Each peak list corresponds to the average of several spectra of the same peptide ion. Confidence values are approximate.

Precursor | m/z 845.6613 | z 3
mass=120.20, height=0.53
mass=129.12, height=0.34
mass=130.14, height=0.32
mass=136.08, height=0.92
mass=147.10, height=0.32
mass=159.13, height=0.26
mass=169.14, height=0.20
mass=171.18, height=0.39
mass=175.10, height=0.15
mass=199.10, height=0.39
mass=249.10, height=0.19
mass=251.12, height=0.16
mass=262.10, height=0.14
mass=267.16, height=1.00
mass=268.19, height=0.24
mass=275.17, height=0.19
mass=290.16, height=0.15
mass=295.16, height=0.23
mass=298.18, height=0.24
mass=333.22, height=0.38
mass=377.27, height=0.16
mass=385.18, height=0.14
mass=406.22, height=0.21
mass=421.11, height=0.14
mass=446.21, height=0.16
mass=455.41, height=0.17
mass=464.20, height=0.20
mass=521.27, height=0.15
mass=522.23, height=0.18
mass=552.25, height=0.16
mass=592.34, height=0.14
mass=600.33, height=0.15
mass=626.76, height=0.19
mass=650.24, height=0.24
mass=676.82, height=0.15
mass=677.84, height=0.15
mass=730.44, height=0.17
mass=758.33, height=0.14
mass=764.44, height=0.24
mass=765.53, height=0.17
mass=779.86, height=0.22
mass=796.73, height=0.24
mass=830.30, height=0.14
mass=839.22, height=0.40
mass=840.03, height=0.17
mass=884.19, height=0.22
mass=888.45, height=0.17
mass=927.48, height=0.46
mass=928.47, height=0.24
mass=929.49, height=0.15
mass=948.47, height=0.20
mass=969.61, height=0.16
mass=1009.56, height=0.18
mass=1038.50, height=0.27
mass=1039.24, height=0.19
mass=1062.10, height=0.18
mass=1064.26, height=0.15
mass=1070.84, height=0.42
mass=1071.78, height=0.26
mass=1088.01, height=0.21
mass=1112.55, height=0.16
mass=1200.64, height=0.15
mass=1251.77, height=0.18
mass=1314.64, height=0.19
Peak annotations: a2 267.16, imm(Y) 136.08, imm(F) 120.20, y7 927.48, y1-H2O 129.12, y1 147.10, y8-NH3 1038.50, y5 650.24, y13^2+ or y20^3+ 796.73, y7 isotope 928.47, y6 764.44, b2 295.16, y15^2+ 884.19, y3 406.22, y7^2+ 464.20, y11 1314.64, y2 275.17, y12-H2O^2+ 730.44, y9 1112.55, y10^2+ 600.33, y4 521.27, b7-H3PO4 758.33, b4-H2O 421.11
Candidate peptides:
1. FFGSYS[Phospho]SSDYDSGQYNEDMKK - 40%
2. FFGS[Phospho]YSSSDYDSGQYNEDMKK - 40%
3. FFGSYSS[Phospho]SDYDSGQYNEDMKK - 10%
Same sequence; the site is what is uncertain.

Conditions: Sample from Zea mays. Which fragmentation method? HCD. The fragment scans are low resolution (about ±0.5 m/z).